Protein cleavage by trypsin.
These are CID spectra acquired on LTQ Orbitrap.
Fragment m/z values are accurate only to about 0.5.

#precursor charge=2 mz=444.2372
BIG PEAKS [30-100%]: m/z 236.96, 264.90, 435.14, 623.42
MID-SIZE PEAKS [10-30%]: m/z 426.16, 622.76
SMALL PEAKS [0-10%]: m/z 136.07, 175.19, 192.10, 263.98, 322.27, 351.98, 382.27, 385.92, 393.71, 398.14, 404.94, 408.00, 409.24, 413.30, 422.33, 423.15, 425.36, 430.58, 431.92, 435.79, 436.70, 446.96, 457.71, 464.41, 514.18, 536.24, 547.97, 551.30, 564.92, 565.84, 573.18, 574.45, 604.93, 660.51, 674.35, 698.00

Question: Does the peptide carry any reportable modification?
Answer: No modification to report.

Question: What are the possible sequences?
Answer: TYSLTFR (confidence 99%)

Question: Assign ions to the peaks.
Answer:
- immonium Y, 136.07
- a2, 236.96
- b2, 264.90
- y2, 322.27
- b3, 351.98
- y3, 423.15
- prec-H2O++, 435.14
- y4, 536.24
- y5, 623.42